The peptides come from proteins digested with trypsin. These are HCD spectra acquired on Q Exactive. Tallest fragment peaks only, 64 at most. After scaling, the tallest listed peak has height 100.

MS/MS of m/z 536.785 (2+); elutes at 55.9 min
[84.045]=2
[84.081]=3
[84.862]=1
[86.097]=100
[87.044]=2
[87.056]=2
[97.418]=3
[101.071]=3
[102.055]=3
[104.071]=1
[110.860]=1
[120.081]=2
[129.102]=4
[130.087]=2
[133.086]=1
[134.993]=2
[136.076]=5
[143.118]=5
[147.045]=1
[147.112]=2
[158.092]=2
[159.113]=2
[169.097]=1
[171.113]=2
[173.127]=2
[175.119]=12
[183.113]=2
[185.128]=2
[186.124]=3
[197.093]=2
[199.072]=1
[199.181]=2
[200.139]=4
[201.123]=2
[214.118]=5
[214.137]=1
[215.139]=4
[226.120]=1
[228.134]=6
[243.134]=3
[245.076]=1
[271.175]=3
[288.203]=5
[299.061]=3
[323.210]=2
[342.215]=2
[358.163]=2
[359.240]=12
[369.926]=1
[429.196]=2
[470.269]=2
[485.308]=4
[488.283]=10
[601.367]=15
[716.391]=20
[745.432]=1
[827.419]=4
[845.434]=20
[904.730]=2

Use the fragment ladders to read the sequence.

Precursor neutral mass is 1071.555 Da (m/z 536.785, charge state 2+).

y ladder, starting at 19.018 for water plus a proton, read from the C-terminus:
y1 175.119: +156.101 = R
y2 288.203: +113.084 = L/I
y3 359.240: +71.037 = A
y4 488.283: +129.043 = E
y5 601.367: +113.084 = L/I
y6 716.391: +115.024 = D
y7 845.434: +129.043 = E
Delta (MH+ - last y): 227.13 = possibly A + R, or L/I + N, or Q + V (order not shown)

So far the sequence reads [227.13 Da]EDLEALR, with masses in place of the unread parts. L is written for L/I.

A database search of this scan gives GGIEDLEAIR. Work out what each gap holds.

Gap 227.13 -> GGI (227.127)
Total: 1071.556 Da calculated, 1071.555 Da from the precursor.

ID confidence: high
Fragment ions: E-H2O immonium 84.05, L/I immonium 86.10, a2 87.06, E immonium 102.06, int(GI-CO) 143.12, y1-NH3 158.09, int(GI) 171.11, y1 175.12, int(AI) 185.13, a3 200.14, int(IE-CO) 215.14, b3 228.13, int(IE) 243.13, int(ED) 245.08, y2-NH3 271.18, y2 288.20, y3-NH3 342.22, int(IED) 358.16, y3 359.24, int(DLEA) 429.20, y4-H2O 470.27, y4 488.28, y5 601.37, y6 716.39, y7-H2O 827.42, y7 845.43